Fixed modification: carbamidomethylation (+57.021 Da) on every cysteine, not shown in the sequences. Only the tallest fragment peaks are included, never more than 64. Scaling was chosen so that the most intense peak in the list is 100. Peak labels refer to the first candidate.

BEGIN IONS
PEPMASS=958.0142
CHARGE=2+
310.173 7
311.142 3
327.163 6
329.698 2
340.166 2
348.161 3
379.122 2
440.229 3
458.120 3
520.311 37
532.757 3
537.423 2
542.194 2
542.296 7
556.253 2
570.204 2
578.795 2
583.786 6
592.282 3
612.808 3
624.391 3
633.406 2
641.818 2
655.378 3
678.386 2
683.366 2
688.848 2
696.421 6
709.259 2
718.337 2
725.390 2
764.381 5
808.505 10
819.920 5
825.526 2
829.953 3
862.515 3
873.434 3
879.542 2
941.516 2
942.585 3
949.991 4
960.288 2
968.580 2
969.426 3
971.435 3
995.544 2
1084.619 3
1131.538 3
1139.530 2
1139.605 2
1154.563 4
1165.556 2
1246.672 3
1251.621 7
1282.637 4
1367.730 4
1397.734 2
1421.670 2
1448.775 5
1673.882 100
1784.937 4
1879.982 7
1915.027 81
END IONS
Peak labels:
310.17 y2
520.31 y4
542.30 y9^2
633.41 y5
969.43 b8
1165.56 b10-H2O
1246.67 y10
1282.64 b11
1448.78 y12
1673.88 y14
1784.94 y15-NH3
1915.03 precursor
Possible sequences:
#1 LQPQTTYDITVLPIYK with a sodium ion in place of a proton (+21.982 Da); the site is not settled, 0.90
From protein: Collagen alpha-1(XII) chain (COL12A1, Q99715); Species: Homo sapiens; Precursor neutral mass: 1914.014 Da

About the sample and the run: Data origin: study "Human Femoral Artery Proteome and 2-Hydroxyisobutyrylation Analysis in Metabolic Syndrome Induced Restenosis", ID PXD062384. The sample was sourced from Homo sapiens. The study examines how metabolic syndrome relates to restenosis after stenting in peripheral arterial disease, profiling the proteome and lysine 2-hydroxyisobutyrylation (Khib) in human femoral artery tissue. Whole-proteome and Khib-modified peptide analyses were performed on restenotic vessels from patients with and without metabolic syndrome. Digestion: trypsin. Mass spectrometer: timsTOF Pro. Fragment m/z values are singly charged equivalents where a charge could be assigned, and as recorded otherwise.